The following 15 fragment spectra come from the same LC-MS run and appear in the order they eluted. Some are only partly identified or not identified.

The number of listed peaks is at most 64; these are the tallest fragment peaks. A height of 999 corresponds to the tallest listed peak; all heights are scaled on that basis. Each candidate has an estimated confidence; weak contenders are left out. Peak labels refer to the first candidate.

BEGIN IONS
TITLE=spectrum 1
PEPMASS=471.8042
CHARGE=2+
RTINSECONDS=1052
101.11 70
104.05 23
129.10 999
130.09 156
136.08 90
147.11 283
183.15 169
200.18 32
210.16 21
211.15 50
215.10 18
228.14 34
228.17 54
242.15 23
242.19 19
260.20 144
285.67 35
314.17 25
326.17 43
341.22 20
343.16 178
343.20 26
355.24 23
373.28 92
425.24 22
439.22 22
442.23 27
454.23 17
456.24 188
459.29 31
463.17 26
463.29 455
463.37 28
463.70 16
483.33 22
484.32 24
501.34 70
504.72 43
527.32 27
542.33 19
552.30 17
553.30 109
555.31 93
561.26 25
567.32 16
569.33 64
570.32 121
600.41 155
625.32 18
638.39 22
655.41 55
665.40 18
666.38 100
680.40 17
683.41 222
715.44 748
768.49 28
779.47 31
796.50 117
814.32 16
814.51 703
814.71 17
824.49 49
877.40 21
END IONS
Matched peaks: 147.11 (y1) | 260.20 (y2) | 373.28 (y3) | 501.34 (y4) | 600.41 (y5) | 715.44 (y6) | 814.51 (y7) | 228.17 (b2) | 343.20 (b3) | 570.32 (b5) | 285.67 (b5^2) | 683.41 (b6) | 796.50 (b7) | 129.10 (y1-18) | 130.09 (y1-17) | 242.19 (y2-18) | 483.33 (y4-18) | 484.32 (y4-17) | 210.16 (b2-18) | 211.15 (b2-17) | 326.17 (b3-17) | 425.24 (b4-17) | 553.30 (b5-17) | 665.40 (b6-18) | 666.38 (b6-17) | 779.47 (b7-17) | 101.11 (a1) | 200.18 (a2) | 655.41 (a6) | 463.29 (p-17^2) | 215.10 (VD internal) | 228.14 (VQ internal) | 242.15 (QL internal) | 314.17 (VDV internal) | 341.22 (VQL internal) | 355.24 (QLL internal) | 456.24 (DVQL internal)
Proposed peptide: KVDVQLLK
How sure: secure, 99%
PTMs: none
Elemental formula: C43H79N11O12
Share of listed intensity explained: 83%

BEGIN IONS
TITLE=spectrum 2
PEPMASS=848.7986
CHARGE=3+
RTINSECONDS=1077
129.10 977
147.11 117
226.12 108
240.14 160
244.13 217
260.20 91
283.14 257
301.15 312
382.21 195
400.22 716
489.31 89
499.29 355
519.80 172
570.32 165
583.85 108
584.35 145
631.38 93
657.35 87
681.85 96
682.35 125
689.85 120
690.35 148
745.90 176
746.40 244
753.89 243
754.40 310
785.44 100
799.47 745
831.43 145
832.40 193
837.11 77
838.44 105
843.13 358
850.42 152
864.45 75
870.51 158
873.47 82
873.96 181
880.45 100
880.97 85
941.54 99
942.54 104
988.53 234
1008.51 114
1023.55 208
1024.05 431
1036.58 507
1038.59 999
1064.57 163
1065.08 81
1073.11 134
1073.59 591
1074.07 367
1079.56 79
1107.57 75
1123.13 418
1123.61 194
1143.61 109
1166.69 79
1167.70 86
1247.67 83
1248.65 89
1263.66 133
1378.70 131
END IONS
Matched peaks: none made
Proposed peptide: no confident match

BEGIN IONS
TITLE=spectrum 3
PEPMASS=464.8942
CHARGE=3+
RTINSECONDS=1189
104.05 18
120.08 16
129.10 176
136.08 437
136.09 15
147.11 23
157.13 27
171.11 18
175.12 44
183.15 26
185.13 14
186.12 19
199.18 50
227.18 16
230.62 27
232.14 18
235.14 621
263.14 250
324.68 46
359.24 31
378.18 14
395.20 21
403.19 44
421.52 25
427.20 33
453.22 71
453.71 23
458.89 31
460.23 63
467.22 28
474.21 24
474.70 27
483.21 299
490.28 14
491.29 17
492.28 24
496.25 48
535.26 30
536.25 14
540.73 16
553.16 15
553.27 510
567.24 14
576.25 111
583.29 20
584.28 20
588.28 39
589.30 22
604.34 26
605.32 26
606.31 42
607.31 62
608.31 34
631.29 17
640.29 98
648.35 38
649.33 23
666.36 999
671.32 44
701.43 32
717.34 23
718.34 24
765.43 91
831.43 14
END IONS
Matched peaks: 175.12 (y1) | 232.14 (y2) | 460.23 (y4) | 230.62 (y4^2) | 483.21 (y9^2) | 540.73 (y10^2) | 576.25 (y11^2) | 640.29 (y12^2) | 427.20 (y12^3) | 403.19 (b7^2) | 467.22 (b9^2) | 474.21 (y9-18^2) | 474.70 (y9-17^2) | 567.24 (y11-18^2) | 631.29 (y12-18^2) | 458.89 (p-18^3) | 104.05 (Imm-M)
Proposed peptide: LKADPLEGAPMGR with a calcium ion in place of two protons (+37.947 Da) (unlocalised)
How sure: probable, 90%

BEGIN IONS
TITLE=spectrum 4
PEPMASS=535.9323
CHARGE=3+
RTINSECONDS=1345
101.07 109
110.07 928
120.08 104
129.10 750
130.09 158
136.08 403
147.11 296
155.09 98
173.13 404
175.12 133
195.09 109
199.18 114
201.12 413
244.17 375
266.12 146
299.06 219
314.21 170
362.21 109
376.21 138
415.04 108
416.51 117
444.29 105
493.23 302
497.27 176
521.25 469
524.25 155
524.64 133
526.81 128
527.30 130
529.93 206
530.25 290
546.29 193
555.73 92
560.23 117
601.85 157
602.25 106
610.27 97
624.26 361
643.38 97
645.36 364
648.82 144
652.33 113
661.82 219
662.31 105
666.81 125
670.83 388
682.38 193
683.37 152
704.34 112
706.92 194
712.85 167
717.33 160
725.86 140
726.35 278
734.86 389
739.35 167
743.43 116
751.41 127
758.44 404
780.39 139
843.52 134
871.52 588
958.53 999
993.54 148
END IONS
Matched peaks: none made
Proposed peptide: not identified

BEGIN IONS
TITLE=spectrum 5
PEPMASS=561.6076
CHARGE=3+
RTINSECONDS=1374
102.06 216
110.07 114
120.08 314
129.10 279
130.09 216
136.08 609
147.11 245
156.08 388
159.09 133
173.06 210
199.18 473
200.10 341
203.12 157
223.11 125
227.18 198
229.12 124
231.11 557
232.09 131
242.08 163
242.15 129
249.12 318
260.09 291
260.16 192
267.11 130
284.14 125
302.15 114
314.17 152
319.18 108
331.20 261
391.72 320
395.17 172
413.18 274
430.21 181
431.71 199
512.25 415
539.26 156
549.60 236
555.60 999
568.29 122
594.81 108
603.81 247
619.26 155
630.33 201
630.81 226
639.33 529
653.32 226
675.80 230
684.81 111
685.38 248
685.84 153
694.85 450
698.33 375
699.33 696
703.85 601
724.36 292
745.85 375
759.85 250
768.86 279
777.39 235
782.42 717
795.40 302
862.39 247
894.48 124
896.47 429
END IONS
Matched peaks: 147.11 (y1) | 568.29 (y10^2) | 603.81 (y11^2) | 639.33 (y12^2) | 703.85 (y13^2) | 777.39 (y14^2) | 684.81 (b12^2) | 768.86 (b14^2) | 129.10 (y1-18) | 130.09 (y1-17) | 594.81 (y11-18^2) | 630.33 (y12-18^2) | 630.81 (y12-17^2) | 694.85 (y13-18^2) | 619.26 (b11-18^2) | 675.80 (b12-18^2) | 759.85 (b14-18^2) | 102.06 (a1) | 249.12 (a2) | 555.60 (p-18^3) | 200.10 (AAG internal) | 120.08 (Imm-F)
Proposed peptide: EFEAAGERDVILPAK, carrying a calcium ion in place of two protons (+37.947 Da) at an undetermined site
How sure: probable, 90%

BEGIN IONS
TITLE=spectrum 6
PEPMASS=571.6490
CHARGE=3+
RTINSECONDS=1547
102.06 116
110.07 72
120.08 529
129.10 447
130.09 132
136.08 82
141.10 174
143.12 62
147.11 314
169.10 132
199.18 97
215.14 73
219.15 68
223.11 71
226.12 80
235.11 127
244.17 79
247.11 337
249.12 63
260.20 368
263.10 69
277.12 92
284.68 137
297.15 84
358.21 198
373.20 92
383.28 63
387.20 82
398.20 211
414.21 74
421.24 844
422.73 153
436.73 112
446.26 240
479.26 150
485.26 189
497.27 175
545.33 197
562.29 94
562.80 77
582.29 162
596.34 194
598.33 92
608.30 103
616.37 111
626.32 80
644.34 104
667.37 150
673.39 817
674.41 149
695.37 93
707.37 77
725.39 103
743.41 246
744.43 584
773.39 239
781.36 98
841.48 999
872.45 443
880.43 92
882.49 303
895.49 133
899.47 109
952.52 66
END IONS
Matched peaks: 147.11 (y1) | 260.20 (y2) | 446.26 (y4) | 545.33 (y5) | 616.37 (y6) | 673.39 (y7) | 744.43 (y8) | 841.48 (y9) | 421.24 (y9^2) | 398.20 (b4) | 497.27 (b5) | 596.34 (b6) | 743.41 (b7) | 872.45 (b8) | 436.73 (b8^2) | 485.26 (b9^2) | 129.10 (y1-18) | 130.09 (y1-17) | 952.52 (y10-18) | 479.26 (b5-18) | 141.10 (PA-28 internal) | 169.10 (PA internal) | 226.12 (PAG internal) | 249.12 (FE-28 internal) | 277.12 (FE internal) | 297.15 (PAGA internal) | 102.06 (Imm-E) | 120.08 (Imm-F)
Proposed peptide: PGDKVVFEPAGAVGEIK
How sure: secure, 99%
PTMs: none
Elemental formula: C78H125N19O24
Share of listed intensity explained: 66%

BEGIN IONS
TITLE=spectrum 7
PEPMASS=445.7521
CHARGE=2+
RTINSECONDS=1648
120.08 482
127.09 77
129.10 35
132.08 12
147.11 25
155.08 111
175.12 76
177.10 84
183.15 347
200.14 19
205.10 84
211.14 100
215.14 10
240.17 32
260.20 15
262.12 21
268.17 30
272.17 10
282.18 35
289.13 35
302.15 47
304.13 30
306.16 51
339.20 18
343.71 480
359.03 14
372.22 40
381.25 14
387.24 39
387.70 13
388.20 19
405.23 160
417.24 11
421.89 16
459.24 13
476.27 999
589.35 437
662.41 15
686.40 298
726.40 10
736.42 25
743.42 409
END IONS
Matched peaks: 175.12 (y1) | 306.16 (y2) | 405.23 (y3) | 476.27 (y4) | 589.35 (y5) | 686.40 (y6) | 343.71 (y6^2) | 743.42 (y7) | 372.22 (y7^2) | 205.10 (b2) | 302.15 (b3) | 289.13 (y2-17) | 388.20 (y3-17) | 459.24 (y4-17) | 726.40 (y7-17) | 177.10 (a2) | 127.09 (GP-28 internal) | 155.08 (GP internal) | 183.15 (PI-28 internal) | 211.14 (PI internal) | 268.17 (GPI internal) | 282.18 (PIA internal) | 339.20 (GPIA internal) | 381.25 (PIAV internal) | 120.08 (Imm-F)
Proposed peptide: FGPIAVMR
How sure: secure, 99%
PTMs: none
Elemental formula: C41H67N11O9S
Share of listed intensity explained: 93%

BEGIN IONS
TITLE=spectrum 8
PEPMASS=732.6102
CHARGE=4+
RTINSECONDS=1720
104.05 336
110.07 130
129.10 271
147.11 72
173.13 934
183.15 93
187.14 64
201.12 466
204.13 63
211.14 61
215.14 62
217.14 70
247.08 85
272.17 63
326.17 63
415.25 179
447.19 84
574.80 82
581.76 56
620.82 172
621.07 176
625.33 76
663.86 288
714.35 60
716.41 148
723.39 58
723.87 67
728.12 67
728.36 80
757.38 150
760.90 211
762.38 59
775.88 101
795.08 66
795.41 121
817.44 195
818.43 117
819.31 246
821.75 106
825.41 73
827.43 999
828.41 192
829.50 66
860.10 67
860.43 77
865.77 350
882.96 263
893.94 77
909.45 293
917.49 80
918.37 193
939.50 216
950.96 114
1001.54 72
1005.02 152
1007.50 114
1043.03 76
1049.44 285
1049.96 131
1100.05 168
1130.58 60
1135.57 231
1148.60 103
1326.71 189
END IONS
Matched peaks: 147.11 (y1) | 716.41 (y6) | 829.50 (y7) | 415.25 (y7^2) | 1001.54 (y9) | 1130.58 (y10) | 1326.71 (y12) | 663.86 (y12^2) | 760.90 (y14^2) | 817.44 (y15^2) | 882.96 (y16^2) | 939.50 (y17^2) | 1005.02 (y18^2) | 819.31 (b8) | 581.76 (b11^2) | 129.10 (y1-18) | 723.87 (y13-17^2) | 326.17 (PVE internal) | 104.05 (Imm-M) | 110.07 (Imm-H)
Proposed peptide: DSGSKDNDVMLMLGHPVEGDIGERVQK selected as M+1
How sure: probable, 90%
PTMs: none
Elemental formula: C121H200N36O44S2
Share of listed intensity explained: 31%

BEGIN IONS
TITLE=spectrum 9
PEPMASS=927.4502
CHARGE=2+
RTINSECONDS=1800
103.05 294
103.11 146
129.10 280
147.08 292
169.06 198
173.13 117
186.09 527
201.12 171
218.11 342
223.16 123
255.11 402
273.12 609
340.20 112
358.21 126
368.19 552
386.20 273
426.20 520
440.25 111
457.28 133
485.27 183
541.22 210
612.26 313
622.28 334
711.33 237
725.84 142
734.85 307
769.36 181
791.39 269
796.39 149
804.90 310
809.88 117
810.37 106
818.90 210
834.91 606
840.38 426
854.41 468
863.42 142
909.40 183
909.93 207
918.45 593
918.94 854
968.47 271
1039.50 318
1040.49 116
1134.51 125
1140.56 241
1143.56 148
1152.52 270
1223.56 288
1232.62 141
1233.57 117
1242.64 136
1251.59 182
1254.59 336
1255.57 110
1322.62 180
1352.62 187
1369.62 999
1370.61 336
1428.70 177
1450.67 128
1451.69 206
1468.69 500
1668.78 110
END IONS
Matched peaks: none made
Proposed peptide: none found

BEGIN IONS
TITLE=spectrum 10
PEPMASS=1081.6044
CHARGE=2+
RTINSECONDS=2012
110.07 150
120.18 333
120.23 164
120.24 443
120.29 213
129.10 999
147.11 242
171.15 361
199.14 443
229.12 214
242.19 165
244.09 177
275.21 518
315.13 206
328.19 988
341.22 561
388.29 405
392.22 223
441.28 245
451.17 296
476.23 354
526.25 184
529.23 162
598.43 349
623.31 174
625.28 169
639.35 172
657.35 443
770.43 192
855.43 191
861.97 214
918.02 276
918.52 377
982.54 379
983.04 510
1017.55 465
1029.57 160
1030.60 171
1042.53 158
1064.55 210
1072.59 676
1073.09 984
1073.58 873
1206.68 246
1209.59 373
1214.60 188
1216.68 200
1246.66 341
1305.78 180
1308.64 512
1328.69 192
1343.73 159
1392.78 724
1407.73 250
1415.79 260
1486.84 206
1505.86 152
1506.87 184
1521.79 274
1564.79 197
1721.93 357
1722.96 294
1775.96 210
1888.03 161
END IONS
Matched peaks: 147.11 (y1) | 275.21 (y2) | 388.29 (y3) | 598.43 (y5) | 1206.68 (y10) | 1392.78 (y12) | 1505.86 (y13) | 1721.93 (y15) | 918.02 (y16^2) | 982.54 (y17^2) | 199.14 (b2) | 328.19 (b3) | 441.28 (b4) | 657.35 (b6) | 770.43 (b7) | 1564.79 (b14) | 1888.03 (b17) | 129.10 (y1-18) | 639.35 (b6-18) | 171.15 (a2) | 1072.59 (p-18^2) | 1073.09 (p-17^2) | 229.12 (VE internal) | 242.19 (LK internal) | 918.52 (y16^2 13C) | 983.04 (y17^2 13C) | 1506.87 (y13 13C)
Proposed peptide: VVEISEISVEEIQSPILKK, carrying a sodium ion in place of a proton (+21.982 Da) at an undetermined site
How sure: probable, 90%

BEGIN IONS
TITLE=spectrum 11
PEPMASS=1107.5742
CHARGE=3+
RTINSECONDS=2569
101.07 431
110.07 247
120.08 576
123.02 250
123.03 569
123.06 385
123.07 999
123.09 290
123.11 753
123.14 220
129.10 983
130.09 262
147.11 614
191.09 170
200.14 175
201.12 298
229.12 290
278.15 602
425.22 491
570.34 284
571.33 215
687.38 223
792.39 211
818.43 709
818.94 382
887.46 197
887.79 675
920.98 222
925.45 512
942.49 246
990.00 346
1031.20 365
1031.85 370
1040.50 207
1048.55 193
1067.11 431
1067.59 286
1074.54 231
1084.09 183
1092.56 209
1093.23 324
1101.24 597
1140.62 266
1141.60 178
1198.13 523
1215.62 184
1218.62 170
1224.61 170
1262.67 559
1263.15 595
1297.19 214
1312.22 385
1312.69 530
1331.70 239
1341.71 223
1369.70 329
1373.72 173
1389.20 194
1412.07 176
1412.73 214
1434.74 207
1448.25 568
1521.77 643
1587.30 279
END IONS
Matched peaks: 147.11 (y1) | 278.15 (y2) | 425.22 (y3) | 925.45 (y8) | 1224.61 (y11) | 818.43 (y15^2) | 990.00 (y18^2) | 1031.20 (y29^3) | 229.12 (b2) | 1341.71 (b13) | 920.98 (b17^2) | 1048.55 (b20^2) | 1084.09 (b21^2) | 1140.62 (b22^2) | 1198.13 (b23^2) | 1262.67 (b24^2) | 1412.73 (b27^2) | 1448.25 (b28^2) | 1521.77 (b29^2) | 1587.30 (b30^2) | 129.10 (y1-18) | 130.09 (y1-17) | 201.12 (a2) | 1101.24 (p-18^3) | 120.08 (Imm-F)
Proposed peptide: VETTIDLGLAGRDEVDRGVVAIDEVNSAFMK selected as M+1
How sure: probable, 90%
PTMs: none
Elemental formula: C142H235N39O50S
Share of listed intensity explained: 46%

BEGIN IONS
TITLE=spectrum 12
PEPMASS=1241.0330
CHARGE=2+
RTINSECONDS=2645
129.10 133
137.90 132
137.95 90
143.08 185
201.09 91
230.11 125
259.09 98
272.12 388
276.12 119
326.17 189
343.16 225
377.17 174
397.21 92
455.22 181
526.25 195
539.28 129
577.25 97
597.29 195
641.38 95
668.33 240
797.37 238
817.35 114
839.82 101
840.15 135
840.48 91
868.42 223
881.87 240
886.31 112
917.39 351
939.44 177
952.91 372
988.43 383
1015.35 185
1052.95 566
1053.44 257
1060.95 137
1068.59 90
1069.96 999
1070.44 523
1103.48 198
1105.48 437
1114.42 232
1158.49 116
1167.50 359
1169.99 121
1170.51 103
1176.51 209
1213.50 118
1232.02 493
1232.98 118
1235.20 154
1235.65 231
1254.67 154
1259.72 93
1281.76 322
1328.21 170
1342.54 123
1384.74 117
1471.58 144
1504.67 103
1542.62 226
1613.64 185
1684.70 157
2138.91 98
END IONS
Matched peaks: none made
Proposed peptide: unassigned

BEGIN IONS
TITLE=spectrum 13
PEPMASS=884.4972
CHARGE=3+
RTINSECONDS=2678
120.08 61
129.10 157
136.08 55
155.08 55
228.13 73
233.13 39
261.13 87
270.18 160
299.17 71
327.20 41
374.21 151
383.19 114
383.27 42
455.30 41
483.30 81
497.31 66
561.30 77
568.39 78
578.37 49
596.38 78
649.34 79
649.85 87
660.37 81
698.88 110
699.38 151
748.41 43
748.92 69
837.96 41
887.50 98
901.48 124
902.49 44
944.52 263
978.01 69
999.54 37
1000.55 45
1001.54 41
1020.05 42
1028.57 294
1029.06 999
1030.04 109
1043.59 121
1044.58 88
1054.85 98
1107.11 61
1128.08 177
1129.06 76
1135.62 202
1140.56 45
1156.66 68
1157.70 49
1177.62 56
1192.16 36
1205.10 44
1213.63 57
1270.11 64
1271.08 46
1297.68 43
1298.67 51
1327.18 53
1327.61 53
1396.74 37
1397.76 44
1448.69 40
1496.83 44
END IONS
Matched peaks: 561.30 (y6) | 660.37 (y7) | 887.50 (y10) | 944.52 (y11) | 1043.59 (y12) | 1156.66 (y13) | 1028.57 (y22^2) | 270.18 (b3) | 383.27 (b4) | 497.31 (b6) | 596.38 (b7) | 1000.55 (b11) | 1297.68 (b14) | 1396.74 (b15) | 1020.05 (y22-17^2) | 578.37 (b7-18) | 129.10 (a2) | 568.39 (a7) | 228.13 (LGG internal) | 327.20 (LGGV internal) | 1298.67 (b14 13C) | 1397.76 (b15 13C)
Proposed peptide: GVLLGGVPGVEPAEVVIVGGGIVGTNAAK with a sodium ion in place of a proton (+21.982 Da); the site is not settled
How sure: uncertain, 40%
Also possible: none of these (uncertain, 60%)

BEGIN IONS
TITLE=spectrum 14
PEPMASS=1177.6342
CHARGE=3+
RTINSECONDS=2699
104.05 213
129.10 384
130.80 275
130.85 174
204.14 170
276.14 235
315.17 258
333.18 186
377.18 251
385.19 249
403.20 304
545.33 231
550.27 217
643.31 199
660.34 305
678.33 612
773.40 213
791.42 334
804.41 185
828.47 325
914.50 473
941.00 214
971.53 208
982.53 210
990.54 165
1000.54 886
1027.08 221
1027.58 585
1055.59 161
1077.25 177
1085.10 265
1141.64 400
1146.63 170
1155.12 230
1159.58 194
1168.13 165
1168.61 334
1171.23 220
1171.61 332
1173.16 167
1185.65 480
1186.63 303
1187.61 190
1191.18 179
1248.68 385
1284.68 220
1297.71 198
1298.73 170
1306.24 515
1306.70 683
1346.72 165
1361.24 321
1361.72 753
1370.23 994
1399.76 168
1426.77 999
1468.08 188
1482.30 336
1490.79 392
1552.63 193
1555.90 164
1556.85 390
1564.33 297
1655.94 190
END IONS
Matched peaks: 204.14 (y2) | 333.18 (y3) | 545.33 (y5) | 804.41 (y8) | 1000.54 (y10) | 1185.65 (y12) | 1298.73 (y13) | 1655.94 (y16) | 828.47 (y16^2) | 914.50 (y18^2) | 1027.58 (y20^2) | 1085.10 (y21^2) | 1141.64 (y22^2) | 1191.18 (y23^2) | 1248.68 (y24^2) | 1370.23 (y26^2) | 1426.77 (y27^2) | 1490.79 (y28^2) | 1564.33 (y29^2) | 403.20 (b4) | 550.27 (b5) | 678.33 (b6) | 791.42 (b7) | 129.10 (y1-18) | 315.17 (y3-18) | 982.53 (y10-18) | 1168.61 (y12-17) | 1361.24 (y26-18^2) | 1361.72 (y26-17^2) | 1482.30 (y28-17^2) | 385.19 (b4-18) | 773.40 (b7-18) | 1171.61 (p-17^3) | 276.14 (FQ internal) | 377.18 (TFQ internal) | 104.05 (Imm-M)
Proposed peptide: IGMTFQIQDDVLDLIGDQKTIGKPVGSDIVEGK selected as M+1
How sure: secure, 99%
PTMs: none
Elemental formula: C155H257N39O52S
Share of listed intensity explained: 67%

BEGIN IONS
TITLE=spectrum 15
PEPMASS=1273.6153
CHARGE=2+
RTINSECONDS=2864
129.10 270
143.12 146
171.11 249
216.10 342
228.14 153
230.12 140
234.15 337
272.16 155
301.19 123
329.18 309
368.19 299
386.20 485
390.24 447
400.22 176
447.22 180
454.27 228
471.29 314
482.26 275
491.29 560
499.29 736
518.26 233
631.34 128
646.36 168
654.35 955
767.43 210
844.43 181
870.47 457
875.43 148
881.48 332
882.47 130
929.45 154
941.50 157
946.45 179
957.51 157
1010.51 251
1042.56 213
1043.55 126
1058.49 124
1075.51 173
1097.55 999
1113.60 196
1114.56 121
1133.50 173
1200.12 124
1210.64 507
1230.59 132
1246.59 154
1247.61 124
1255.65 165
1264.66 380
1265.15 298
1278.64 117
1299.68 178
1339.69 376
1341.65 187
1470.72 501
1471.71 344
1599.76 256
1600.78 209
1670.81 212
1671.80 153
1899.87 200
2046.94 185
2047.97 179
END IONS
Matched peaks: 234.15 (y2) | 390.24 (y4) | 491.29 (y5) | 654.35 (y6) | 767.43 (y7) | 881.48 (y8) | 1010.51 (y9) | 1097.55 (y10) | 1210.64 (y11) | 1339.69 (y12) | 1470.72 (y13) | 1599.76 (y14) | 1670.81 (y15) | 1899.87 (y17) | 2046.94 (y18) | 171.11 (b2) | 272.16 (b3) | 386.20 (b4) | 499.29 (b5) | 646.36 (b6) | 875.43 (b8) | 946.45 (b9) | 1075.51 (b10) | 129.10 (y1-18) | 368.19 (b4-18) | 482.26 (b5-17) | 929.45 (b9-17) | 1058.49 (b10-17) | 143.12 (a2) | 471.29 (a5) | 216.10 (TN internal) | 228.14 (NI internal) | 329.18 (TNI internal)
Proposed peptide: AVTNIFNDAEMEISENIYTGVSK selected as M+1
How sure: secure, 99%
PTMs: none
Elemental formula: C110H173N27O40S
Share of listed intensity explained: 65%

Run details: Species listed for the study: Nitratidesulfovibrio vulgaris str. Hildenborough and Methanococcus maripaludis S2. Recorded for this sample: treatment: monoculture; material: whole cells; medium: CCMA medium, anaerobic, 37 °C; time: stationary phase. Protease for the digest: trypsin. The mass spectrometer used was Orbitrap Exploris 480, with HCD as the fragmentation method.